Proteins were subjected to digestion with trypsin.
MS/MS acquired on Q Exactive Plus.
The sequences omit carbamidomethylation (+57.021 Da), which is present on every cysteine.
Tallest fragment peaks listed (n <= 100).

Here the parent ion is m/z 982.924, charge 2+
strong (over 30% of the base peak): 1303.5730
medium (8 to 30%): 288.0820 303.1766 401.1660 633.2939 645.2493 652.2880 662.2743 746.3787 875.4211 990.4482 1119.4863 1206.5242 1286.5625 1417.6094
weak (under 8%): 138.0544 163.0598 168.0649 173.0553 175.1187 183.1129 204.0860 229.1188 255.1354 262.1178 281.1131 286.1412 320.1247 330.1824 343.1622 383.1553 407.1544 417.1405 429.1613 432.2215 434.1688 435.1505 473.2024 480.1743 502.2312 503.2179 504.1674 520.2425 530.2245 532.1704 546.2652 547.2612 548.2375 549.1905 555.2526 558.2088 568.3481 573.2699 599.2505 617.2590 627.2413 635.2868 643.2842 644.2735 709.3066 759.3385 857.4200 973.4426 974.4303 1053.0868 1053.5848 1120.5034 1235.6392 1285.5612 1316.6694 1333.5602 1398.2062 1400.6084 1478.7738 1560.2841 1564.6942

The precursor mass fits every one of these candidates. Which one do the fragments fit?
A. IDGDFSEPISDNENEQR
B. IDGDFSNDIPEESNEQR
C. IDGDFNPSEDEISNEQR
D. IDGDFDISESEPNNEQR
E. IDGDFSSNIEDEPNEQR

C fits best. Matched b and y ions stand at 12 for A, 12 for B, 21 for C, 12 for D and 11 for E.

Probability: 99%
Ion assignments: 1303.5730 -> y11+, 633.2939 -> y5+, 1417.6094 -> y12+, 990.4482 -> y8+, 662.2743 -> b6+, 875.4211 -> y7+, 401.1660 -> b4+, 1206.5242 -> y10+, 288.0820 -> int DGD, 652.2880 -> y11++, 303.1766 -> y2+, 746.3787 -> y6+, 645.2493 -> b6-NH3+, 1119.4863 -> y9+, 1286.5625 -> y11-NH3+, 435.1505 -> int DGDF, 175.1187 -> y1+, 262.1178 -> int FN, 1285.5612 -> y11-H2O+, 520.2425 -> a5+, 229.1188 -> b2+, 546.2652 -> y4+, 1564.6942 -> y13+, 383.1553 -> b4-H2O+, 548.2375 -> b5+, 432.2215 -> y3+, 1400.6084 -> y12-NH3+, 429.1613 -> int PSED, 434.1688 -> int GDFN, 644.2735 -> b6-H2O+, 530.2245 -> b5-H2O+, 286.1412 -> b3+, 857.4200 -> y7-H2O+, 709.3066 -> y12++, 643.2842 -> y11-H2O++, 974.4303 -> precursor-NH3++, 173.0553 -> int DG, 759.3385 -> b7+, 320.1247 -> int GDF